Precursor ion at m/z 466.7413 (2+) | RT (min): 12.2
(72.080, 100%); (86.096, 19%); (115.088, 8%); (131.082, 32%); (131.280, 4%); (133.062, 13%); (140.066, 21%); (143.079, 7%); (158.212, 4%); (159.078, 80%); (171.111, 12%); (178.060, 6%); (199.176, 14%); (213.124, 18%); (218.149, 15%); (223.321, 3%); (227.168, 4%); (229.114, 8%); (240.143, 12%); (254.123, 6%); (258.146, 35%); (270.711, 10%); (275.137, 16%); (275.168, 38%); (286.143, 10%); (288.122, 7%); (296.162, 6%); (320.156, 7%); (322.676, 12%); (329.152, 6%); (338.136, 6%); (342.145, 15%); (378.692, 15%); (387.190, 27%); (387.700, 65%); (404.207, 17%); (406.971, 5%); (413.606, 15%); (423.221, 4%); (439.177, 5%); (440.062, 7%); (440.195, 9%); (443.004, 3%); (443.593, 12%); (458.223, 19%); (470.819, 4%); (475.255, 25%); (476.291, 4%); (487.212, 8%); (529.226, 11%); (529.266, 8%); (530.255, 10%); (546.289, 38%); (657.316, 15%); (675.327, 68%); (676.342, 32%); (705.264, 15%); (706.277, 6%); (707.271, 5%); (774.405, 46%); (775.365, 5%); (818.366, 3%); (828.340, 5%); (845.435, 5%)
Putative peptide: SAVEAAEGAK
Probability: 90%
Modified residues: none; Calculated monoisotopic mass: 931.4611 Da; Error: +7.5 ppm; Backbone bonds with an ion: 8 of 9; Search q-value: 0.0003; Protein match: Phosphoesterase (hflC, I3R0L7); Taxon: Haloferax mediterranei; Residues the ladder does not order: A9-K10
Identified fragments: [(218.149, "y2"), (275.168, "y3"), (404.207, "y4"), (475.255, "y5"), (546.289, "y6"), (675.327, "y7"), (774.405, "y8"), (387.700, "y8 2+"), (845.435, "y9"), (423.221, "y9 2+"), (159.078, "b2"), (258.146, "b3"), (387.190, "b4"), (458.223, "b5"), (529.266, "b6"), (657.316, "y7-H2O"), (378.692, "y8-H2O 2+"), (131.082, "a2"), (171.111, "AV internal"), (72.080, "immonium V")]

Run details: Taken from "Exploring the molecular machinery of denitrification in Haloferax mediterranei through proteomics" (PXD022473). Sampled organism(s): Haloferax mediterranei ATCC 33500. Sample details: strain: R-4 (ATCC 33500); material: membrane fraction (detergent micelles); genotype: wild type; treatment: anaerobic with 50 mM nitrate (denitrifying); time: 6 days anaerobic incubation; medium: 20% salt water with 0.5% yeast extract; extract: Triton X-100 solubilised membrane proteins; method: reversed-phase peptide LC, positive ESI QTOF, Auto MS/MS. Digestion protease: trypsin. Fragmentation = CID.